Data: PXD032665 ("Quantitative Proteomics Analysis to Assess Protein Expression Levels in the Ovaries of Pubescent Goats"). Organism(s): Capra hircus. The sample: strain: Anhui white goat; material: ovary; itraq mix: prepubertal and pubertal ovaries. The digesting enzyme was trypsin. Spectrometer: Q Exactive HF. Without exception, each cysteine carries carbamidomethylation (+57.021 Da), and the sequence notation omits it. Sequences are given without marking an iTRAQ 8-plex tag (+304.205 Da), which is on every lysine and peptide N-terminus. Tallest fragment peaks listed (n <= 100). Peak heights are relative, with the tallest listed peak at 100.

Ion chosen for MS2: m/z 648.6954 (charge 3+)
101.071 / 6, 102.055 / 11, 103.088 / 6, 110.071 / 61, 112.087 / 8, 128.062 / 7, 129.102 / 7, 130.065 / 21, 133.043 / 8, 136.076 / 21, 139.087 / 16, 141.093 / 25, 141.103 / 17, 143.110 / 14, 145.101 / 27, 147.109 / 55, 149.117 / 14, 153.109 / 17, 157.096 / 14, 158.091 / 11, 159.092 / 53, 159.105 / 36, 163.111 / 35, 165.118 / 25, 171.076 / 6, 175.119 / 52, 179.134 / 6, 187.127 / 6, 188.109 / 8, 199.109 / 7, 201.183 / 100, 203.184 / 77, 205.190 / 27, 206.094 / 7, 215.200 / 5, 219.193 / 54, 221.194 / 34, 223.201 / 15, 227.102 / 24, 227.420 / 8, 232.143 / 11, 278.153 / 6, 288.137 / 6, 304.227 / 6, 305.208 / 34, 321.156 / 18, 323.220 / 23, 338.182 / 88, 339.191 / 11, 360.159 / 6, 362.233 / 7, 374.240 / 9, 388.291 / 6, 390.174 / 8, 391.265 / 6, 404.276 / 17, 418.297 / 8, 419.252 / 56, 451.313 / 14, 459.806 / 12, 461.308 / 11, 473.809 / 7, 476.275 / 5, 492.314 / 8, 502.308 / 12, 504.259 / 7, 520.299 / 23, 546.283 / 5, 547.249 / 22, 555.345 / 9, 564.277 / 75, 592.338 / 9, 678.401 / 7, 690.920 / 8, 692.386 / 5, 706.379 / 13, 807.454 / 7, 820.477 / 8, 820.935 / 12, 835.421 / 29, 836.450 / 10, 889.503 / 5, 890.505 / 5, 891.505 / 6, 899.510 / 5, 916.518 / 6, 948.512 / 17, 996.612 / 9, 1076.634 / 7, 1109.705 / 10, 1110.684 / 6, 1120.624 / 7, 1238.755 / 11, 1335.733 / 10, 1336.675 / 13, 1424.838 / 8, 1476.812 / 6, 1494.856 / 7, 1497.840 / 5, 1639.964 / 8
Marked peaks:
* 175.119 = y1
* 338.182 = y2
* 564.277 = y4
* 555.345 = y6^2
* 419.252 = b1
* 520.299 = b2
* 706.379 = b3
* 835.421 = b4
* 948.512 = b5
* 690.920 = b6^2
* 158.091 = y1-NH3
* 321.156 = y2-NH3
* 547.249 = y4-NH3
* 391.265 = a1
* 492.314 = a2
* 102.055 = immonium E
* 112.087 = immonium R-NH3
* 136.076 = immonium Y
* 159.092 = immonium W
Best candidate: NTWELKPEYR
Probability: 99%
Monoisotopic mass: 1943.0726 Da
Bond coverage: 8 of 9
Species: Capra hircus
Residues the ladder does not order: P7-E8